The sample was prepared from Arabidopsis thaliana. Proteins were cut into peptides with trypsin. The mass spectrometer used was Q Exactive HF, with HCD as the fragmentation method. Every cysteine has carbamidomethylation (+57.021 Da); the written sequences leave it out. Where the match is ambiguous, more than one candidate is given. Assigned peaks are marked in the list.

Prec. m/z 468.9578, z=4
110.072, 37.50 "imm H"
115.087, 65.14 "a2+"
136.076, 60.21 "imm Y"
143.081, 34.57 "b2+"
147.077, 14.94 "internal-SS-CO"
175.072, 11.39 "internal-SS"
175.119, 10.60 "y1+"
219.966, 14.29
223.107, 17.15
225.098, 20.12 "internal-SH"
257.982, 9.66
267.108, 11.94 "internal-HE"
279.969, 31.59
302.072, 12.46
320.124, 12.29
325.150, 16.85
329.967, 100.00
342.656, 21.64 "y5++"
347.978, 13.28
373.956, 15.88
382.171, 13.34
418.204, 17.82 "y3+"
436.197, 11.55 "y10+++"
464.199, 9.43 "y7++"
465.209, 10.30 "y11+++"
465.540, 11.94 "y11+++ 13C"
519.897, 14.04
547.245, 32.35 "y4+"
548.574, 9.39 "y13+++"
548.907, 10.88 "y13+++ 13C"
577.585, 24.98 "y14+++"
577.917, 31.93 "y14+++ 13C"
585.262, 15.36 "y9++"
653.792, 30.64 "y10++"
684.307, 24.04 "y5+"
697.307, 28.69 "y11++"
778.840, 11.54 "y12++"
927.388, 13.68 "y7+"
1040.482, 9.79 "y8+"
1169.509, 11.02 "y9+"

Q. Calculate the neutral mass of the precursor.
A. M = (m/z − 1.00728) × 4 = 1871.802 Da.

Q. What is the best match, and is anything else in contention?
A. AASSYSHEINEHENER
Estimated confidence: secure

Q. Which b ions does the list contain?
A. b2.

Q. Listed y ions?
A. y1, y3, y4, y5, y7, y8, y9, y10, y11, y12, y13 and y14.

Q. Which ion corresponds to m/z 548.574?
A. For m/z 548.574, the assignment is y13+++: the last 13 residues (SYSHEINEHENER), charge 3+.